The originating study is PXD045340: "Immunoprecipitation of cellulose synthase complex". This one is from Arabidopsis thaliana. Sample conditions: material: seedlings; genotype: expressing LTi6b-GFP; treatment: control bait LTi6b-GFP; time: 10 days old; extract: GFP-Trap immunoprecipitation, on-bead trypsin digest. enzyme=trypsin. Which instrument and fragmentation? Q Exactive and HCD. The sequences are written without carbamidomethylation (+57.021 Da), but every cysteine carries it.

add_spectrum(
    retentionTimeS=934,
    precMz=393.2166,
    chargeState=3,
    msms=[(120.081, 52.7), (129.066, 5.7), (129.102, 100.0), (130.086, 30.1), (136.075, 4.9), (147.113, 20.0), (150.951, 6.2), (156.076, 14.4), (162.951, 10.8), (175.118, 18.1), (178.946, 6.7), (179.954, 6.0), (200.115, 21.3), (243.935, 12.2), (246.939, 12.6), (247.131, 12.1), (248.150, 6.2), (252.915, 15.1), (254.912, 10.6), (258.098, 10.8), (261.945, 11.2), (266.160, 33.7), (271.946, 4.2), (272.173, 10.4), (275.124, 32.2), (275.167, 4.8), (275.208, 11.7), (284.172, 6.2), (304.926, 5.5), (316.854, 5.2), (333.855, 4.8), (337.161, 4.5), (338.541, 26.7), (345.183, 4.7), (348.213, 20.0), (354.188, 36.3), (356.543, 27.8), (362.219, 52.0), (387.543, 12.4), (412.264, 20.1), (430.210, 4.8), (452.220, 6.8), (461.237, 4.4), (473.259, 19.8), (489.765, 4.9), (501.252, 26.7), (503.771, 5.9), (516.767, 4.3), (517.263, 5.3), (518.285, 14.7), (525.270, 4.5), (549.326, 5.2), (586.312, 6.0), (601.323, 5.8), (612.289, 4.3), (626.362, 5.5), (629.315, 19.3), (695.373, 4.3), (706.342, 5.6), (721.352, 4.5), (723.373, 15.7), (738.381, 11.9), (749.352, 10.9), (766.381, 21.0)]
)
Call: [Carbamyl]-RPGFQHHKK
Confidence in the match: high
PTMs: carbamylation on the N-terminus
Elemental formula: C52H80N20O12
Monoisotopic mass: 1176.6265 Da
Precursor error: +1.3 ppm
Bonds covered: 7 of 8
Observed mass: 1176.628 Da
What each peak is: 129.102 is y1-H2O, 120.081 is immonium F, 354.188 is b3, 130.086 is y1-NH3, 501.252 is b4, 200.115 is b1, 766.381 is b6, 412.264 is y3, 147.113 is y1, 473.259 is a4, 629.315 is b5, 387.543 is precursor-NH3³⁺, 738.381 is a6, 275.208 is y2, 749.352 is b6-NH3, 452.220 is b7²⁺, 601.323 is a5, 549.326 is y4, 489.765 is y8²⁺, 275.167 is y4²⁺, 430.210 is int(PGFQ), 337.161 is b3-NH3, 612.289 is b5-NH3